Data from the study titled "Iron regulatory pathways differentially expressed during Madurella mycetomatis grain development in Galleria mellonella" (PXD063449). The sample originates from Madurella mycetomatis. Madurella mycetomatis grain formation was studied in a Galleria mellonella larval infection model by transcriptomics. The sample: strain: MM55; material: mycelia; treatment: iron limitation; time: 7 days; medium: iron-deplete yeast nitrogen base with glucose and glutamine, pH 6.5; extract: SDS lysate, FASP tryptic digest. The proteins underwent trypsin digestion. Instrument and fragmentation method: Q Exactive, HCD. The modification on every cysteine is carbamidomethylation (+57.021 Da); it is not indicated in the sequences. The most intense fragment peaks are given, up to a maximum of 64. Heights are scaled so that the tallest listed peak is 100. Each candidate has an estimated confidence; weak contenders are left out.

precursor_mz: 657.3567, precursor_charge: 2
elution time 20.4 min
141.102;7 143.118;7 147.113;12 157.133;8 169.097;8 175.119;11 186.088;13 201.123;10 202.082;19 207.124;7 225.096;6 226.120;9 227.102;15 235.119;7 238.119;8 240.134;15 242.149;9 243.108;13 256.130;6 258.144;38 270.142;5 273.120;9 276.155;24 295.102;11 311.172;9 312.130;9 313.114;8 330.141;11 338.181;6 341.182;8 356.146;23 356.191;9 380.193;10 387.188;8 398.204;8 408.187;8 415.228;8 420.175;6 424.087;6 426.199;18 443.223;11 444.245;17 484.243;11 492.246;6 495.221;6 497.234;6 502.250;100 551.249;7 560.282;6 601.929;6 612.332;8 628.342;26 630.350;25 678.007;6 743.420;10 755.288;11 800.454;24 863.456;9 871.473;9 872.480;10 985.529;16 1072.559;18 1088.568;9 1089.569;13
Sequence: AGISNAGLKPEEK
Estimated confidence: 99%
Not ruled out: n/a
PTMs: none; Calculated mass: 1312.6987 Da; Mass error: +0.1 ppm; Explained intensity: 60%; Bond coverage: 9 of 12; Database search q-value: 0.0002; Protein: pyridoxal 5'-phosphate synthase (glutamine hydrolyzing) (MMYC01_203934, A0A175WCW2); Protein positions: 295-307; Organism: Madurella mycetomatis; Observed mass: 1312.699 Da; Specificity: one end was not made by the enzyme
Assignments:
147.113 → y(1)
186.088 → int. NA
201.123 → int. IS
202.082 → int. SN
227.102 → int. PE
242.149 → b(3)
243.108 → int. NAG
258.144 → y(2)-H2O
273.120 → int. SNA
276.155 → y(2)
311.172 → b(4)-H2O
330.141 → int. SNAG
356.146 → int. PEE
356.191 → int. NAGL
387.188 → y(3)-H2O
415.228 → a(5)
426.199 → b(5)-NH3
443.223 → b(5)
484.243 → y(4)-H2O
497.234 → b(6)-NH3
502.250 → y(4)
612.332 → y(5)-H2O
630.350 → y(5)
743.420 → y(6)
800.454 → y(7)
985.529 → y(9)
1072.559 → y(10)